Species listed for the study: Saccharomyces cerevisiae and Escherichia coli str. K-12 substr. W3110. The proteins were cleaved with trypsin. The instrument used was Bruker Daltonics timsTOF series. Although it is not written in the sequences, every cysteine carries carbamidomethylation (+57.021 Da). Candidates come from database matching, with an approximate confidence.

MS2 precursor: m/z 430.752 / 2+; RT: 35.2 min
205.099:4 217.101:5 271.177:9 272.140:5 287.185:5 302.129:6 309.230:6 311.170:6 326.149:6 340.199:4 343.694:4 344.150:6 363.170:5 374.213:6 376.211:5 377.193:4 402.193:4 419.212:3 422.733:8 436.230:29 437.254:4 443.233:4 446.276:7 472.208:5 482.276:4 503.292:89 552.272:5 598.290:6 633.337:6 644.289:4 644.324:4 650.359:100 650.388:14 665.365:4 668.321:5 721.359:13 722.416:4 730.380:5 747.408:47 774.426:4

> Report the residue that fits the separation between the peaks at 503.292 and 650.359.
Between the peaks lies a gap of 147.067, matching phenylalanine (F), for which the residue mass is 147.068.

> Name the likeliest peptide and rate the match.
{"IPFGASLR": 0.99}

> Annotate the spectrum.
m/z 650.359: y_6
m/z 503.292: y_5
m/z 747.408: y_7
m/z 271.177: y_2-NH3
m/z 446.276: y_4
m/z 633.337: y_6-NH3
m/z 374.213: y_7++
m/z 730.380: y_7-NH3
m/z 340.199: b_3-H2O